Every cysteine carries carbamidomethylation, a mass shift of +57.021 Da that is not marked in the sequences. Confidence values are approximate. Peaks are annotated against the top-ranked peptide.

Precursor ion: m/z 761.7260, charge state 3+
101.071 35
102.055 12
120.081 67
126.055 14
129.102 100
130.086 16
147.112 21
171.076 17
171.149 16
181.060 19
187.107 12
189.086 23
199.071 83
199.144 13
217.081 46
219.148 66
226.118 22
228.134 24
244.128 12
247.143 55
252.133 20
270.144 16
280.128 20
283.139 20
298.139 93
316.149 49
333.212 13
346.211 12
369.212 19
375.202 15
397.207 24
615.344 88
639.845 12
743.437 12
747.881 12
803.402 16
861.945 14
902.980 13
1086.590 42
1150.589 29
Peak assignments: Q immonium (101.07) | a1+ (102.06) | F immonium (120.08) | y1-H2O+ (129.10) | y1-NH3+ (130.09) | y1+ (147.11) | internal VV-CO (171.15) | internal SV (187.11) | a2+ (189.09) | b2-H2O+ (199.07) | internal VV (199.14) | b2+ (217.08) | internal VF-CO (219.15) | internal VQ (228.13) | internal DK (244.13) | internal VF (247.14) | internal PGQ (283.14) | b3-H2O+ (298.14) | b3+ (316.15) | y3+ (333.21) | internal VVF (346.21) | internal FVQ (375.20) | b4-H2O+ (397.21) | y6+ (615.34) | y11++ (639.85) | y7+ (743.44) | y13++ (747.88) | y14-NH3++ (803.40) | y10-CH4SO+ (1086.59) | y10+ (1150.59)
Assignment: ESVVFVQTDKPM[Oxidation]YKPGQSVK
Estimated confidence: fairly confident
PTMs: oxidation on M12
Formula: C102H163N25O32S
Monoisotopic mass: 2282.1617 Da
Mass error: -2.4 ppm
Explained intensity: 86%
Measured neutral mass: 2282.156 Da
Order taken from the database: E1-S2, V4-Q7, T8-D9, P11-Y13, P15-Q17, S18-V19

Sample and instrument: Sample source (organism): Rattus norvegicus. The sample: method: nanoLC-MS/MS, data-dependent acquisition, label-free. Cleavage enzyme: trypsin.